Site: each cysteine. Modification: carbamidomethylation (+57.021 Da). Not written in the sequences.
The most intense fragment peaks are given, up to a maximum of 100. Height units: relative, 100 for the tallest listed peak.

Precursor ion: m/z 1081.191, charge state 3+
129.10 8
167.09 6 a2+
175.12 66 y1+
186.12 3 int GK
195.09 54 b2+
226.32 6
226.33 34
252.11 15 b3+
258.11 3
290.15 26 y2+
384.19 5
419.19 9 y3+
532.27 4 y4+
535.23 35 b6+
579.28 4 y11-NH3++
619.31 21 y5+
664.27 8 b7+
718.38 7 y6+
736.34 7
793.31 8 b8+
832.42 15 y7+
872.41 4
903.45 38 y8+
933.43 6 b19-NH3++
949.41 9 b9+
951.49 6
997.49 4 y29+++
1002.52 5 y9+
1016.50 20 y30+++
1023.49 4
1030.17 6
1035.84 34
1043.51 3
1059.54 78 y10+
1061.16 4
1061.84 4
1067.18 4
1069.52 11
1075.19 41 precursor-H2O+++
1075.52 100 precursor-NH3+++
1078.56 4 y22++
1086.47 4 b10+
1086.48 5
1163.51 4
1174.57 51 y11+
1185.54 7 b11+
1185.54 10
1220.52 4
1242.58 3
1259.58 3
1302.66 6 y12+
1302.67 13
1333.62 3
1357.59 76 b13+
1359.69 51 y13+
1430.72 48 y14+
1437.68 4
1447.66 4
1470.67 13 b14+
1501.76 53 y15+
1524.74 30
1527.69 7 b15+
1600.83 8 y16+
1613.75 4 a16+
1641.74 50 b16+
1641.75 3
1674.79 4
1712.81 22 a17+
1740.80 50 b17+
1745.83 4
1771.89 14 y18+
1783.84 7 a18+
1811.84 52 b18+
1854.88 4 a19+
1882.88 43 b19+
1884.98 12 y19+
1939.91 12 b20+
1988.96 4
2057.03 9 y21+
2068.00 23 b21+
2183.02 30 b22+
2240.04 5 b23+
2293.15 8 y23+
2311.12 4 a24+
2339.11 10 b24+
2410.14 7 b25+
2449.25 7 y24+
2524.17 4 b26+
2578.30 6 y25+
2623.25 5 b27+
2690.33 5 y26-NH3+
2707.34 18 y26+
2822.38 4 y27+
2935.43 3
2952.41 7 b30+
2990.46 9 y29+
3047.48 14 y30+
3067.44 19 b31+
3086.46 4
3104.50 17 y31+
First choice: HGGPADEERHVGDLGNVAAGKDGVANVSIEDR - 99%
PTMs: none
Formula: C133H213N45O50
Theoretical neutral mass: 3240.5508 Da
Matched intensity: 85%
Cleavages seen: 29 of 31
Neutral mass: 3240.551 Da

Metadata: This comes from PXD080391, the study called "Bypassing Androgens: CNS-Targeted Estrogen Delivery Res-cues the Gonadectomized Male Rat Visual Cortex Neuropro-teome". Sample: Rattus norvegicus. Visual cortex homogenized in 8 M urea, reduced, alkylated, trypsin digested, C18 cleanup; nanoLC on PepMap Neo C18 with Orbitrap Exploris 480, positive mode, DDA (90 min gradient) and DIA (60 min, variable 8 m/z windows). Conditions of this sample: strain: Brown Norway; material: visual cortex; treatment: orchiectomy. Enzyme: trypsin. Spectra were acquired on Orbitrap Exploris 480.